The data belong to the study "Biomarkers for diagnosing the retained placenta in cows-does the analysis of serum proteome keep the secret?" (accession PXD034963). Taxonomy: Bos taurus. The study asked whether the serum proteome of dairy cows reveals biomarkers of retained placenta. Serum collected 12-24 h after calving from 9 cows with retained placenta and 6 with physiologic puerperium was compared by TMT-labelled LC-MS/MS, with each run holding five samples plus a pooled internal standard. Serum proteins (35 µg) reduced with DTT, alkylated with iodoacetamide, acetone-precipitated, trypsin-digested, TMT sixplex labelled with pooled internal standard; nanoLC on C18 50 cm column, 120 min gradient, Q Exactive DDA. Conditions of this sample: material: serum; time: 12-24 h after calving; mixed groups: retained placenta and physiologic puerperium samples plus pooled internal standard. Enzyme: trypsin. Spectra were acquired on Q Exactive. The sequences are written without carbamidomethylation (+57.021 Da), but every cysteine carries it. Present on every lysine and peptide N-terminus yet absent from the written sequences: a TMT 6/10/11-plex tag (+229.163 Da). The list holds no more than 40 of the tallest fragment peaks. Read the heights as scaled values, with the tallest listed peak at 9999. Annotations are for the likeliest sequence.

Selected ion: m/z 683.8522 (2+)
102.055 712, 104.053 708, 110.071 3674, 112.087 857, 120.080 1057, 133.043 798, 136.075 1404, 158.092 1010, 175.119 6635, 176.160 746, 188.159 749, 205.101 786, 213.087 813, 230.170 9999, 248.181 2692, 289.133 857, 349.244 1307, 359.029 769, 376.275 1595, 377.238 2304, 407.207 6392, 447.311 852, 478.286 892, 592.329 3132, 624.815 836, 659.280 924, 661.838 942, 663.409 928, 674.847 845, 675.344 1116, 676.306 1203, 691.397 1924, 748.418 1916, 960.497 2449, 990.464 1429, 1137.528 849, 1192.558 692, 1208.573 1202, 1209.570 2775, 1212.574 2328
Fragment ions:
mz,ion
175.119,y1
407.207,y3
676.306,y6
990.464,y9
377.238,b1
478.286,b2
592.329,b3
691.397,b4
748.418,b5
960.497,b7
158.092,y1-NH3
289.133,y2-NH3
659.280,y6-NH3
349.244,a1
674.847,parent-H2O 2+
675.344,parent-NH3 2+
213.087,internal-PD
104.053,immonium M
112.087,immonium R-NH3
120.080,immonium F
230.170,intact tag
Putative peptide: FTNVGPDTMR
Estimated probability: 0.99
Chemical formula: C56[13C]4H96N15[15N]O18S
Calculated monoisotopic mass: 1365.6914 Da
Intensity explained: 65%
Backbone bonds with an ion: 7 of 9
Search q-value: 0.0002
Order not fixed by the main ion series: P6-D7, T8-M9